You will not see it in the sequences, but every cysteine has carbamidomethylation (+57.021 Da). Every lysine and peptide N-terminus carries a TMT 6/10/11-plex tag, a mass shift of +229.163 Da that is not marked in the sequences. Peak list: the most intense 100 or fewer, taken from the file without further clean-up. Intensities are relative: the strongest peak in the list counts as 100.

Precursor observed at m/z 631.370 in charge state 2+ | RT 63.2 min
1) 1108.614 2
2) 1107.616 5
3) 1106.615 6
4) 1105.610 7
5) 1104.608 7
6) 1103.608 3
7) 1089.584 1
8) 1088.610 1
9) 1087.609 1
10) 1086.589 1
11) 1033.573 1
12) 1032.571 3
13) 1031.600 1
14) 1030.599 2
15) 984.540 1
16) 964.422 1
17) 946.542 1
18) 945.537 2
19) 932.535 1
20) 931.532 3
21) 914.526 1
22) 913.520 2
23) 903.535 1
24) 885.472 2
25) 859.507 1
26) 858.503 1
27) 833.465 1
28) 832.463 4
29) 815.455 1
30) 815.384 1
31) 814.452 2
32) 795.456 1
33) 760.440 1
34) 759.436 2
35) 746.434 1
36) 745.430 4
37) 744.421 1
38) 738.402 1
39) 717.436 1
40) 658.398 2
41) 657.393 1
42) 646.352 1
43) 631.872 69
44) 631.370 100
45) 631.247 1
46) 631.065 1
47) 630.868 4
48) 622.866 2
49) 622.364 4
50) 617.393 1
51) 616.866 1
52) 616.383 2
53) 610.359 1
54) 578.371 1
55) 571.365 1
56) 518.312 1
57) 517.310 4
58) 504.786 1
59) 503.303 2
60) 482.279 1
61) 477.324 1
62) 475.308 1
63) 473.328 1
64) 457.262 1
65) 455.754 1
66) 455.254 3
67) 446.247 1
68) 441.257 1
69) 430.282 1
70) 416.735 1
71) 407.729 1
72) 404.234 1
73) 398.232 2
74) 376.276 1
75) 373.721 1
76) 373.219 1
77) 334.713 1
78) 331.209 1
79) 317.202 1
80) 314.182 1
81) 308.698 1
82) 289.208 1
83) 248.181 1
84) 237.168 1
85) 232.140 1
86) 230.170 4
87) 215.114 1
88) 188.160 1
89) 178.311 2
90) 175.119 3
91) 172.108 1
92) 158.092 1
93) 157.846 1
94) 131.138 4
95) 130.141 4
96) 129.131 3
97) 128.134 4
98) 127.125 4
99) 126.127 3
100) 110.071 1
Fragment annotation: y(1) at 175.119, y(2) at 232.140, y(3) at 331.209, y(4) at 430.282, y(5) at 517.310, y(6) at 646.352, y(7) at 759.436, y(8) at 858.503, y(9) at 945.537, b(1) at 317.202, b(2) at 404.234, b(3) at 503.303, b(4) at 616.383, b(5) at 745.430, b(6) at 832.463, b(7) at 931.532, b(8) at 1030.599, y(1)-NH3 at 158.092, y(2)-NH3 at 215.114, y(3)-NH3 at 314.182, b(6)-H2O at 814.452, b(7)-H2O at 913.520, a(1) at 289.208, a(3) at 475.308, a(5) at 717.436, a(7) at 903.535, p-H2O++ at 622.364, p++ at 631.370, cleaved tag at 230.170, reporter ion at 126.127, reporter ion at 127.125, reporter ion at 128.134, reporter ion at 129.131, reporter ion at 130.141, reporter ion at 131.138, y(5) isotope at 518.312, p-H2O++ isotope at 622.866, p++ isotope at 631.872, b(5) isotope at 746.434, y(7) isotope at 760.440, b(6)-H2O isotope at 815.455, b(6) isotope at 833.465, y(8) isotope at 859.507, b(7)-H2O isotope at 914.526, b(7) isotope at 932.535, y(9) isotope at 946.542, b(8) isotope at 1031.600
Proposed peptide: SSVLESVVGR
P(correct): 99%
PTMs: only the fixed ones | Theoretical neutral mass: 1260.7241 Da | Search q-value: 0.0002 | Source protein: Phragmoplastin DRP1C (DRP1C, Q8LF21) | Residues: 49-58 | Measured neutral mass: 1260.725 Da | Order not shown by the fragments: none
Likely interfering peptide: VTIDHNVFCTTK, charge 3, m/z 631.68; its peaks: y(1) at 376.276, y(2) at 477.324, y(3) at 578.371, b(4) at 658.398, y(4) at 738.402, b(5) at 795.456, y(5) at 885.472, y(6) at 984.540

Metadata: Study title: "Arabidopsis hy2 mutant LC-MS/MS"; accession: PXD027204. Taxonomy: Arabidopsis thaliana. Protease: trypsin. The spectra come from Orbitrap Fusion Lumos, and fragmentation was by HCD.